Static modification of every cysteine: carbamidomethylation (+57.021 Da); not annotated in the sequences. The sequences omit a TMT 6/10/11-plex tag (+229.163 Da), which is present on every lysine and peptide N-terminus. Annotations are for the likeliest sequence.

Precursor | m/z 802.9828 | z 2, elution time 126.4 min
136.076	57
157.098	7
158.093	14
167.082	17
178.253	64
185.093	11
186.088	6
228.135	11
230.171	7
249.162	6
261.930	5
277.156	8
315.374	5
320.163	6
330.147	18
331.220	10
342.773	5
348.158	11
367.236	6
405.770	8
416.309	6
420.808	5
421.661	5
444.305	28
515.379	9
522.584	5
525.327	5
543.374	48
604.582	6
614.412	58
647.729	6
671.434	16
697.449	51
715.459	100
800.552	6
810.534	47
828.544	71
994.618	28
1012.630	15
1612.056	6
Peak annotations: {"715.46": "b5+", "828.54": "b6+", "614.41": "b4+", "136.08": "imm. Y", "697.45": "b5-H2O+", "543.37": "b3+", "810.53": "b6-H2O+", "994.62": "b8-H2O+", "444.31": "b2+", "330.15": "int PSY-H2O", "167.08": "int PS-H2O", "1012.63": "b8+", "158.09": "int NA-CO", "185.09": "int PS", "348.16": "int PSY", "228.14": "int LN", "331.22": "b1+", "515.38": "a3+", "277.16": "int YL", "157.10": "int PS-CO", "230.17": "whole tag", "186.09": "int NA", "800.55": "a6+", "416.31": "a2+", "249.16": "int YL-CO"}
Proposed peptides: {"TLVATLPSYLNAL": "confident, 99%"}
Modified residues: only the fixed ones | Chemical formula: C72[13C]4H126N15[15N]O21 | Theoretical neutral mass: 1603.9388 Da | Mass error: +7.6 ppm | Explained intensity: 81% | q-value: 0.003 | Order not shown by the fragments: P7-S8, Y9-L13

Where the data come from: Derived from Desulfitobacterium hafniense DCB-2. Protease for the digest: trypsin. For these measurements the instrument was Orbitrap Fusion Lumos and fragmentation was done by HCD.